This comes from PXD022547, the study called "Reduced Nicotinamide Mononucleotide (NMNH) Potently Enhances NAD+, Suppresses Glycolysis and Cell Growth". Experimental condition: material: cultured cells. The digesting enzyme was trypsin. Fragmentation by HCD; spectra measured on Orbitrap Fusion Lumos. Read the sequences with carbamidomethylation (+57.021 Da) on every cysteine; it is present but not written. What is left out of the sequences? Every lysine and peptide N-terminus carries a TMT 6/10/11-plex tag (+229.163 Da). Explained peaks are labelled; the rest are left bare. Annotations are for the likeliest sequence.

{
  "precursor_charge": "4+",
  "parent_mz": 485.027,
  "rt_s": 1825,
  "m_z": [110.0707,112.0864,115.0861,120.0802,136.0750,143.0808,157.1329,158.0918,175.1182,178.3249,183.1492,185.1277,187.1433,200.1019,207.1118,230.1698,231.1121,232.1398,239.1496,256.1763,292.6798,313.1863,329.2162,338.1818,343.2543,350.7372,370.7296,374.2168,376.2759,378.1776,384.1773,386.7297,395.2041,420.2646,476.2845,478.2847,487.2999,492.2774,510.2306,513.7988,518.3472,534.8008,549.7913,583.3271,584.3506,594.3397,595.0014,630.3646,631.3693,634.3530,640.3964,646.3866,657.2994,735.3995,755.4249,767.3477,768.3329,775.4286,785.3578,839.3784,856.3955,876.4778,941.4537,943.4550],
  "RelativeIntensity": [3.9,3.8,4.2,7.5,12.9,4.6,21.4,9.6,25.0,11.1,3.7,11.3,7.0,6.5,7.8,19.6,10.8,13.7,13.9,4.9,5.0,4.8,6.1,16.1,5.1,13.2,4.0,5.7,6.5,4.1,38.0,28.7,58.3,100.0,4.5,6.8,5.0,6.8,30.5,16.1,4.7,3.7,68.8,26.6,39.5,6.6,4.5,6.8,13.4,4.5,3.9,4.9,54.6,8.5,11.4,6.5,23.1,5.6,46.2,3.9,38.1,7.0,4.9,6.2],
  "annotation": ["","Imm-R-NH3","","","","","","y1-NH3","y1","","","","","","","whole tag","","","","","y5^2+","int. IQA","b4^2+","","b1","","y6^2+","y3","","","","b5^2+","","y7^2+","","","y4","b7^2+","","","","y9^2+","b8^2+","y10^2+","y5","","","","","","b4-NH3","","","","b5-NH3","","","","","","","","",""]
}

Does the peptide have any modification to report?
Negative.

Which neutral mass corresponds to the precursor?
Take the m/z, subtract 1.00728, multiply what remains by 4, and you get 1936.079 Da.

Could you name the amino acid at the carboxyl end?
Residue: arginine (R).

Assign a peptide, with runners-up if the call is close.
LTGRDPNDVRPIQAR (high)